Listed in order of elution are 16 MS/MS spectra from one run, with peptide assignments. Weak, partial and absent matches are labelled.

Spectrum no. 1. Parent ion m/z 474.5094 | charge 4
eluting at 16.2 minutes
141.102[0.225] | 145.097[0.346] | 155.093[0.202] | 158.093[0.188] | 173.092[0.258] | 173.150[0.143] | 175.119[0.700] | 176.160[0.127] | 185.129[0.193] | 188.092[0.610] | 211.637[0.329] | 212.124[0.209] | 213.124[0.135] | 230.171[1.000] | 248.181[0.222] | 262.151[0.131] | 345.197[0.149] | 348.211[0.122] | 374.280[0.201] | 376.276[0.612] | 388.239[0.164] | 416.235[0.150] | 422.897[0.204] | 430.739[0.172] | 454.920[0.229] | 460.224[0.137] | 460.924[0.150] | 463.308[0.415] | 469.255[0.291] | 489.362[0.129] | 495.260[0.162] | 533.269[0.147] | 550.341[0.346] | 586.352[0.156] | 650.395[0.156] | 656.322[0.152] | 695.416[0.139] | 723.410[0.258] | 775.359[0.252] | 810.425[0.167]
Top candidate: K(+229.16)NNHHEENISSK(+229.16)
Reliability: favoured, 65%
Could also be: (+229.16)-KNNHHEENISSK(+229.16) [outside chance, 30%]
The peaks do not settle the modification site.
Neutral mass: 1894.008 Da
Fragment ions, assuming the first: 230.171 [tag ion], 376.276 [y1], 430.739 [b5++], 463.308 [y2], 495.260 [b6++], 550.341 [y3], 586.352 [b3], 695.416 [a4], 723.410 [b4]

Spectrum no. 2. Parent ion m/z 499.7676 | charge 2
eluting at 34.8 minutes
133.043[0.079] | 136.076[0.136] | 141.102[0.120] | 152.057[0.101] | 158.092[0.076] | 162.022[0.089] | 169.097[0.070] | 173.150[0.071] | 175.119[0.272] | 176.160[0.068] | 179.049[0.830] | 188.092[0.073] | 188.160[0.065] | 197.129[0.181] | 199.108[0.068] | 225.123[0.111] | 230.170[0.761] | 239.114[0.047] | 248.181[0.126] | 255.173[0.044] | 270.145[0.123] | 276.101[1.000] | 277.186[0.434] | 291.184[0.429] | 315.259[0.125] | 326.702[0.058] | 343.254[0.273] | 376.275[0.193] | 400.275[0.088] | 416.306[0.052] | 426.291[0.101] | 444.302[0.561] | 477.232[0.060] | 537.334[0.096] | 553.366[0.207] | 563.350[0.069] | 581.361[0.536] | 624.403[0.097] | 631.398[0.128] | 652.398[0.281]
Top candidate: (+229.16)-LTHAAPC(+57.02)
Reliability: secure, 99%
Molecular formula: C40[13C]4H72N11[15N]O12S | Neutral mass: 997.521 Da
Fragment ions: 133.043 [immonium C(cam)], 141.102 [internal-AP-CO], 169.097 [internal-AP], 179.049 [y1], 230.170 [tag ion], 239.114 [internal-TH], 276.101 [y2], 315.259 [a1], 326.702 [b4++], 343.254 [b1], 416.306 [a2], 426.291 [b2-H2O], 444.302 [b2], 553.366 [a3], 563.350 [b3-H2O], 581.361 [b3], 624.403 [a4], 652.398 [b4]

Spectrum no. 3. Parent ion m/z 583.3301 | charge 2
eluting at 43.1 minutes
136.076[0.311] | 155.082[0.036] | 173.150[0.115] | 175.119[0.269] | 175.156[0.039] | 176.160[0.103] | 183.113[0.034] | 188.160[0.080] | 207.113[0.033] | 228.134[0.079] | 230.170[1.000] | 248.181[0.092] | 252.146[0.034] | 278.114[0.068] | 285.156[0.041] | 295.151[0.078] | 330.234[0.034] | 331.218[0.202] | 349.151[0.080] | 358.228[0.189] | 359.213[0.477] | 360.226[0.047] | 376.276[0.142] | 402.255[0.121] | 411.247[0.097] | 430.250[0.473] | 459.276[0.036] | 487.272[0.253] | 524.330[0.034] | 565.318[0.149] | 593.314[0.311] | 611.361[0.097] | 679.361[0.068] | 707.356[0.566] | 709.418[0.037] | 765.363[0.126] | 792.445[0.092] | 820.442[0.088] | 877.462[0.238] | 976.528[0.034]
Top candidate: (+229.16)-EAYNLGIR at M+1
Reliability: probable, 90%
Molecular formula: C49[13C]4H86N13[15N]O15 | Neutral mass: 1164.646 Da (M+1 peak)
Fragment ions: 136.076 [immonium Y], 175.119 [y1], 228.134 [internal-NL], 230.170 [tag ion], 278.114 [internal-YN], 285.156 [internal-NLG], 331.218 [a1], 349.151 [internal-AYN], 359.213 [b1], 402.255 [a2], 430.250 [b2], 565.318 [a3], 593.314 [b3], 679.361 [a4], 707.356 [b4], 792.445 [a5], 820.442 [b5], 877.462 [b6]

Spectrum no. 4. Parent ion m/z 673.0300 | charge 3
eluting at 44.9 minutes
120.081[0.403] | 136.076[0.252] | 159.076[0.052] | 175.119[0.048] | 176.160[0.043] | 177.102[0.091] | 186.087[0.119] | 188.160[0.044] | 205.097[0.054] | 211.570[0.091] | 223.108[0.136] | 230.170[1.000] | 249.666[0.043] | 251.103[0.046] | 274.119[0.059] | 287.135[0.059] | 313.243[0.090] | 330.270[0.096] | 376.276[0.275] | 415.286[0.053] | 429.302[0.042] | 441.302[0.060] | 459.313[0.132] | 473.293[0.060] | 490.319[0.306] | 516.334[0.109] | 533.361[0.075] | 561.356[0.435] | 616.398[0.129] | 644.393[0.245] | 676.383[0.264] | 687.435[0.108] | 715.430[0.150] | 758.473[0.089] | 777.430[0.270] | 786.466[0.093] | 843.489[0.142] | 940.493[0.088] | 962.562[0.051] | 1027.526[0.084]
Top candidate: K(+229.16)TGQAAGFSYTDANK(+229.16)
Reliability: probable, 95%
Molecular formula: C83[13C]8H143N21[15N]2O28 | Neutral mass: 2016.068 Da
Fragment ions: 120.081 [immonium F], 136.076 [immonium Y], 159.076 [internal-TG], 177.102 [internal-GF-CO], 186.087 [internal-GQ], 205.097 [internal-GF], 223.108 [internal-SY-CO], 230.170 [tag ion], 249.666 [b3-H2O++], 251.103 [internal-SY], 287.135 [internal-TGQ], 330.270 [a1], 376.276 [y1], 441.302 [b2-H2O], 459.313 [b2], 473.293 [y2-NH3], 490.319 [y2], 516.334 [b3], 561.356 [y3], 616.398 [a4], 644.393 [b4], 676.383 [y4], 687.435 [a5], 715.430 [b5], 758.473 [a6], 777.430 [y5], 786.466 [b6], 843.489 [b7], 940.493 [y6], 1027.526 [y7]

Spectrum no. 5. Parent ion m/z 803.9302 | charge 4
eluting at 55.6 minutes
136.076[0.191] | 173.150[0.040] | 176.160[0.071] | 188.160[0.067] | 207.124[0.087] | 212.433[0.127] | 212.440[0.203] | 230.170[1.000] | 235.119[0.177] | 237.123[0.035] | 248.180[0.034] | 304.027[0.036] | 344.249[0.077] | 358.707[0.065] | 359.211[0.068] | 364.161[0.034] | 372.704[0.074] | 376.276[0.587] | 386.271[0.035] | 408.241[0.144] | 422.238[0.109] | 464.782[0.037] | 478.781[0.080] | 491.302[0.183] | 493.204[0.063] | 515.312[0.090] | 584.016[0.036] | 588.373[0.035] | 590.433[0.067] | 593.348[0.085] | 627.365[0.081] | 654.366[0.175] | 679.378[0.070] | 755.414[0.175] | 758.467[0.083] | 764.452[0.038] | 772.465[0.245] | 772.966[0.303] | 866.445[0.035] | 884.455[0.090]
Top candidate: (+229.16)-RPTC(+57.02)VIMVK(+229.16)PHEEYQETYDK(+229.16) at M+2
Reliability: secure, 99%
Molecular formula: C134[13C]12H231N32[15N]3O41S2 | Neutral mass: 3211.692 Da (M+2 peak)
Fragment ions: 136.076 [immonium Y], 207.124 [internal-PH-CO], 230.170 [tag ion], 235.119 [internal-PH], 364.161 [internal-PHE], 372.704 [b4++], 376.276 [y1], 386.271 [b1], 422.238 [b5++], 478.781 [b6++], 491.302 [y2], 493.204 [internal-PHEE], 515.312 [b9+++], 588.373 [internal-MVK(+229.16)], 593.348 [b11+++], 654.366 [y3], 679.378 [b13+++], 755.414 [y4], 772.465 [b9++], 772.966 [b9++ isotope], 866.445 [y5-H2O], 884.455 [y5]

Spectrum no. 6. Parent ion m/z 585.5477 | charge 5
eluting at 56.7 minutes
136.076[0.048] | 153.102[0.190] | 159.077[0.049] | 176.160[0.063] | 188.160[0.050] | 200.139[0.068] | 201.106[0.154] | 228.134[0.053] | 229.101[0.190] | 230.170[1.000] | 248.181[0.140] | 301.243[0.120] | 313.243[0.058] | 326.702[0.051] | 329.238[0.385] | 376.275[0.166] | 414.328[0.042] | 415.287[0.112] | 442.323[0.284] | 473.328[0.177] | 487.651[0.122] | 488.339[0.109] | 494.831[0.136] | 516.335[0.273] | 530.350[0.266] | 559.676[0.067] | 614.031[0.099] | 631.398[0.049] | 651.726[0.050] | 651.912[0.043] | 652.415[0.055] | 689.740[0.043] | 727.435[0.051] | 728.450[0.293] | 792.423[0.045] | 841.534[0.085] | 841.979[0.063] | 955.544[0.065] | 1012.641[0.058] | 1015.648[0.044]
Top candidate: TGK(+229.16)PMINLYTDK(+229.16)DTGK(+229.16)PK(+229.16)
Reliability: secure, 98%
Molecular formula: C120[13C]16H227N27[15N]4O36S | Neutral mass: 2922.702 Da
Fragment ions: 136.076 [immonium Y], 159.077 [b2], 230.170 [tag ion], 376.275 [y1], 473.328 [y2], 487.651 [y7+++], 488.339 [a3], 494.831 [y5++], 516.335 [b3], 559.676 [y9+++], 614.031 [y10+++], 651.726 [y11+++], 689.740 [y12+++], 727.435 [y13+++]

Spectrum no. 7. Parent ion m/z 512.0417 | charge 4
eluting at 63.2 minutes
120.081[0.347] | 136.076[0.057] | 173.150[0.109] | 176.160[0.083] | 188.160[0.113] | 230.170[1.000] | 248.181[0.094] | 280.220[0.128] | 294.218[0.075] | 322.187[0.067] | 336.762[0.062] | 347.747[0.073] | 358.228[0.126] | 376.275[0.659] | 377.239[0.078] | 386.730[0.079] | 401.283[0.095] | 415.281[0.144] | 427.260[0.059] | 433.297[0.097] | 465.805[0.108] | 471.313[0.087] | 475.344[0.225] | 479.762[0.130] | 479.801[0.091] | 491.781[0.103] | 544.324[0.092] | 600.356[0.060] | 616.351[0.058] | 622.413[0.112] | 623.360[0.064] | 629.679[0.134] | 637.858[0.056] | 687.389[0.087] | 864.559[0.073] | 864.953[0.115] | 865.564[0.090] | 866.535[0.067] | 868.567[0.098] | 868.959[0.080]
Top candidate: (+229.16)-K(+229.16)LEEEGEQFVK(+229.16) + a sodium ion in place of a proton (+21.982 Da) (site open)
Reliability: probable, 90%
Neutral mass: 2044.138 Da
Fragment ions: 120.081 [immonium F], 230.170 [tag ion], 294.218 [b1++], 376.275 [y1], 415.281 [b3++], 475.344 [y2], 479.762 [y6++], 479.801 [b4++], 544.324 [b5++], 622.413 [y3]

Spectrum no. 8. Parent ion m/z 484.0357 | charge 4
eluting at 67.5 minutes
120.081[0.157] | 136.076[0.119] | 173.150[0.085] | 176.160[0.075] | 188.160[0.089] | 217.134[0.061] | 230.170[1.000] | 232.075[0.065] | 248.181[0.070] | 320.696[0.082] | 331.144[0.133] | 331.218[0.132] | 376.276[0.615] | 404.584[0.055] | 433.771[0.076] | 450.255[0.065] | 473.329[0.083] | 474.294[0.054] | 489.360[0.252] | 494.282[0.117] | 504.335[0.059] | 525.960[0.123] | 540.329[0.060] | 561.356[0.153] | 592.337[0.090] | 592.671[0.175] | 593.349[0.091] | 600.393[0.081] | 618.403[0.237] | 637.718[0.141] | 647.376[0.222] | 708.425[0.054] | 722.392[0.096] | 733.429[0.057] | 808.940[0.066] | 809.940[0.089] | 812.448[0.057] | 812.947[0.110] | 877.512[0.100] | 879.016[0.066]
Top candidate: (+229.16)-TYVEK(+229.16)VDELK(+229.16) and a sodium ion in place of a proton (+21.982 Da), position not fixed by the fragments
Reliability: probable, 90%
Neutral mass: 1932.114 Da
Fragment ions: 136.076 [immonium Y], 230.170 [tag ion], 320.696 [y3++], 331.218 [b1], 376.276 [y1], 404.584 [y6+++], 489.360 [y2], 494.282 [b2], 540.329 [b5++], 593.349 [b3], 647.376 [b7++], 722.392 [b4]

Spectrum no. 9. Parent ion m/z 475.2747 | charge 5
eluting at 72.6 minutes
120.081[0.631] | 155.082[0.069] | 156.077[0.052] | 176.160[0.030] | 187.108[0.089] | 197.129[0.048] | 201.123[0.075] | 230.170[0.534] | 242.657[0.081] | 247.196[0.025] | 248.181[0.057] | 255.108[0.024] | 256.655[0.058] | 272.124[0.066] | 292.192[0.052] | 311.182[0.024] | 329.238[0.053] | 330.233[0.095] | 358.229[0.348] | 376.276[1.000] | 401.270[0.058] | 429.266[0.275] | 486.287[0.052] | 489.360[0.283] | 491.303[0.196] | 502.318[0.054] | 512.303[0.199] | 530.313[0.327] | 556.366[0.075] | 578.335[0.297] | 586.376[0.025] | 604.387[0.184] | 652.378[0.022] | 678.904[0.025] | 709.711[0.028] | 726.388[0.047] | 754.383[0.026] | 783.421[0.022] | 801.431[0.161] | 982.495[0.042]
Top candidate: (+229.16)-QATVGDVNTDRPGLLDLK(+229.16) at M+2
Reliability: probable, 90%
Molecular formula: C97[13C]8H178N26[15N]2O33 | Neutral mass: 2371.337 Da (M+2 peak)
Fragment ions: 155.082 [internal-PG], 201.123 [internal-TV], 230.170 [tag ion], 272.124 [internal-VGD], 311.182 [internal-RPG], 330.233 [a1], 358.229 [b1], 376.276 [y1], 401.270 [a2], 429.266 [b2], 489.360 [y2], 502.318 [a3], 512.303 [b3-H2O], 530.313 [b3], 586.376 [y3-H2O], 604.387 [y3], 678.904 [y10++], 783.421 [b6-H2O], 801.431 [b6]

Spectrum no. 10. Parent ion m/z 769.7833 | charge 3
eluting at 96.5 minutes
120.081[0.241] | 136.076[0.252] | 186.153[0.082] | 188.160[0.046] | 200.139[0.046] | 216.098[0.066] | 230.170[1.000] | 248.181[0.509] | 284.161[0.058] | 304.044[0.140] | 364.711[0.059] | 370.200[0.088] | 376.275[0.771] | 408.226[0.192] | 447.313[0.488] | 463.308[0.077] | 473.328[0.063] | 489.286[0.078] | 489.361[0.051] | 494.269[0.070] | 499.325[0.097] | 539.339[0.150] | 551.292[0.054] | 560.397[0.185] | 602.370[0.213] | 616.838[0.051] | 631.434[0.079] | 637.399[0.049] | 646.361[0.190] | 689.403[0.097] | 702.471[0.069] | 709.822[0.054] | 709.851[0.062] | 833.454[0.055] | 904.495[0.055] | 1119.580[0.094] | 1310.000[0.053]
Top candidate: (+229.16)-SATISGSATNLASLTAALAK(+229.16) at M+1
Reliability: secure, 99%
Molecular formula: C94[13C]8H178N24[15N]2O33 | Neutral mass: 2306.328 Da (M+1 peak)
Fragment ions: 216.098 [internal-GSA], 230.170 [tag ion], 376.275 [y1], 447.313 [y2], 489.286 [b3], 560.397 [y3], 602.370 [b4], 631.434 [y4], 689.403 [b5], 702.471 [y5], 833.454 [b7], 904.495 [b8], 1119.580 [b10]

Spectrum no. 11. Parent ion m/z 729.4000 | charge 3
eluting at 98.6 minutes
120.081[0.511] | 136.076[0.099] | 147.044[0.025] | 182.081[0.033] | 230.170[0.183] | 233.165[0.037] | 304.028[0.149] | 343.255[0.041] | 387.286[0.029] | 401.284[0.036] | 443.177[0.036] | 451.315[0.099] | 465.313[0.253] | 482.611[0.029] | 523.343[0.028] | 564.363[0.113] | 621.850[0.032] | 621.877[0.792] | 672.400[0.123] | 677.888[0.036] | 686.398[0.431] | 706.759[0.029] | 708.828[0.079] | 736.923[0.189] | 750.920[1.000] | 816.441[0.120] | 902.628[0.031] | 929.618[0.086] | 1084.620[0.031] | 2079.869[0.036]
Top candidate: (+229.16)-LK(+229.16)TQPTDEEMLFIY
Reliability: secure, 99%
Molecular formula: C95[13C]8H162N18[15N]2O29S | Neutral mass: 2185.178 Da
Fragment ions: 120.081 [immonium F], 136.076 [immonium Y], 182.081 [y1], 230.170 [tag ion], 343.255 [b1], 401.284 [b3++], 443.177 [internal-PTDE], 465.313 [b4++], 564.363 [b6++], 621.877 [b7++], 677.888 [b8-NH3++], 686.398 [b8++], 750.920 [b9++], 816.441 [b10++], 929.618 [b4]

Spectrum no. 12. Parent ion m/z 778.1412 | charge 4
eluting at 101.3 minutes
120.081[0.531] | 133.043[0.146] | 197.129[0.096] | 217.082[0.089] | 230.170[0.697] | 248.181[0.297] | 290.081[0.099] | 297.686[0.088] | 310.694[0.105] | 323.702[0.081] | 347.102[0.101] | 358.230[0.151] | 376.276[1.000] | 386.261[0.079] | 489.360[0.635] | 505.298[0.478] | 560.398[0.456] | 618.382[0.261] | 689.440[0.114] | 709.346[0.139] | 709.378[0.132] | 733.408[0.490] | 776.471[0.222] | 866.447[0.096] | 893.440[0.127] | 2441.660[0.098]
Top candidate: (+229.16)-QFLDC(+57.02)STTQSDLTLC(+57.02)EGFSEALK(+229.16) at M+1
Reliability: probable, 90%
Molecular formula: C128[13C]8H216N30[15N]2O46S2 | Neutral mass: 3108.536 Da (M+1 peak)
Fragment ions: 120.081 [immonium F], 133.043 [immonium C(cam)], 217.082 [internal-SE], 230.170 [tag ion], 290.081 [internal-C(+57.02)E], 347.102 [internal-C(+57.02)EG], 358.230 [b1], 376.276 [y1], 489.360 [y2], 505.298 [b2], 560.398 [y3], 618.382 [b3], 689.440 [y4], 733.408 [b4], 776.471 [y5], 893.440 [b5]

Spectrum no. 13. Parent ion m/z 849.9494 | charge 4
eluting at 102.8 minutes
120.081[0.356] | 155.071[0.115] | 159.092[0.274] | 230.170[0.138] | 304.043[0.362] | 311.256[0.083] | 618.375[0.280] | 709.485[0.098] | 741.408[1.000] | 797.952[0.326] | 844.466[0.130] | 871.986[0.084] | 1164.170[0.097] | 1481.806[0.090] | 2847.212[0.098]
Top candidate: (+229.16)-VGRPNLQLQMDIFHWQIMDGNLTGNIR at M+1
Reliability: uncertain, 60%
Neutral mass: 3395.768 Da (M+1 peak)
Fragment ions: 120.081 [immonium F], 159.092 [immonium W], 230.170 [tag ion], 618.375 [b9++], 741.408 [b11++], 797.952 [b12++], 844.466 [y8], 1481.806 [b11]

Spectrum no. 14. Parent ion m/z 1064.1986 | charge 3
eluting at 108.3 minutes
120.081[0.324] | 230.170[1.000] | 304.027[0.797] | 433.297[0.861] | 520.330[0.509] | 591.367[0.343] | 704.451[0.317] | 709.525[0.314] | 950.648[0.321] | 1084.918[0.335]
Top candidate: (+229.16)-NQGAC(+57.02)GSC(+57.02)WTFSTTGALESAVAIASGK(+229.16) at M+1
Reliability: uncertain, 60%
Neutral mass: 3189.574 Da (M+1 peak)
Fragment ions: 120.081 [immonium F], 230.170 [tag ion], 433.297 [y2], 520.330 [y3], 591.367 [y4], 704.451 [y5]

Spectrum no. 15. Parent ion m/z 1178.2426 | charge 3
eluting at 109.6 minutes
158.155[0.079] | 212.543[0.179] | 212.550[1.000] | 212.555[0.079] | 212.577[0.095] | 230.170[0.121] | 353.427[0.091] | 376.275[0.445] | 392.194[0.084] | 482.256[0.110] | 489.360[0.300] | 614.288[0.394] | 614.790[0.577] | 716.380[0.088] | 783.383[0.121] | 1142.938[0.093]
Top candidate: (+229.16)-DHSVDESLDYMATWNMSMLQTQDIIK(+229.16) at M+3
Reliability: uncertain, 55%
Neutral mass: 3531.706 Da (M+3 peak)
Fragment ions: 230.170 [tag ion], 376.275 [y1], 392.194 [b5++], 482.256 [b2], 489.360 [y2], 614.288 [b9++], 614.790 [b9++ isotope], 783.383 [b5]

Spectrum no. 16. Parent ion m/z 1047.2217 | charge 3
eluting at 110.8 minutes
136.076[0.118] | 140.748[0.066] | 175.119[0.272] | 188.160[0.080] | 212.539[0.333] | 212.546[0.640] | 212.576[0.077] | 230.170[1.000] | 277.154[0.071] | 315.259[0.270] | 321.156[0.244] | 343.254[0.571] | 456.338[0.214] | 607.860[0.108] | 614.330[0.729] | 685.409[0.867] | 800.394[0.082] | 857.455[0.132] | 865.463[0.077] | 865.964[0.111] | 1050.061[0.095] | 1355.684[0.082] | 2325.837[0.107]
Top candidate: (+229.16)-LLNN(+0.98)GDK(+229.16)WEAEIAANIQADYLYR
Reliability: probable, 85%
Molecular formula: C136[13C]8H221N33[15N]2O43 | Neutral mass: 3138.643 Da
Fragment ions: 136.076 [immonium Y], 175.119 [y1], 230.170 [tag ion], 277.154 [internal-YL], 315.259 [a1], 321.156 [y2-NH3], 343.254 [b1], 456.338 [b2], 607.860 [b7++], 614.330 [y4], 685.409 [b4], 800.394 [y6], 857.455 [b6], 865.463 [b11++], 865.964 [b11++ isotope], 1050.061 [b15++]

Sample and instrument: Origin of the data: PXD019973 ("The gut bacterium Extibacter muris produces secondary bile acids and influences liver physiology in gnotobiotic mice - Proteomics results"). The sample was prepared from Mus musculus. The digestion used trypsin. Measurements were performed with Q Exactive HF as the instrument.